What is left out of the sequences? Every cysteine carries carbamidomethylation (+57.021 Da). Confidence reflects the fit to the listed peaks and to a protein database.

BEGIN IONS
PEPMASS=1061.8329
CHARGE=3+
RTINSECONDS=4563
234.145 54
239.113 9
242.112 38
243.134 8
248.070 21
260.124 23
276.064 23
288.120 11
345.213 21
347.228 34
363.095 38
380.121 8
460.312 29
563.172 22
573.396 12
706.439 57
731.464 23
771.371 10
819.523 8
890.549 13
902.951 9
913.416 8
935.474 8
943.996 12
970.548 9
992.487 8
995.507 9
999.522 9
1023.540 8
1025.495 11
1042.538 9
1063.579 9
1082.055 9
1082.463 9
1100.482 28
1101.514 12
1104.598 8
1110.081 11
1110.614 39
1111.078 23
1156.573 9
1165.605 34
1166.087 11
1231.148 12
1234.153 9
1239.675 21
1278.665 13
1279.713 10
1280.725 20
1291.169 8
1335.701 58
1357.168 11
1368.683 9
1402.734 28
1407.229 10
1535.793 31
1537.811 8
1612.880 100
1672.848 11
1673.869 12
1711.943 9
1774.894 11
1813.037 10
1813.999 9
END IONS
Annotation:
  234.145 y2+
  260.124 a3+
  288.120 b3+
  347.228 y3+
  363.095 int SCD
  460.312 y4+
  563.172 b5+
  573.396 y5+
  731.464 y7+
  935.474 y20-NH3++
  943.996 y20++
  999.522 y21-NH3++
  1063.579 y11+
  1110.081 y23++
  1165.605 y24-NH3++
  1278.665 y14+
  1335.701 y15+
  1535.793 y17+
  1672.848 y18+
Candidate peptides:
1. AESCDCLQGFQLTHSLGGGTGSGMGTLLISK with an M+1 precursor (75%)
Neutral mass: 3182.477 Da (M+1 peak)

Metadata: The sample material stems from Homo sapiens. The sample: clinical group: rheumatoid arthritis; material: CD14+ monocytes; treatment: tocilizumab; time: 4 months; method: LC-MS/MS Q Exactive. The experiment used HCD for fragmentation.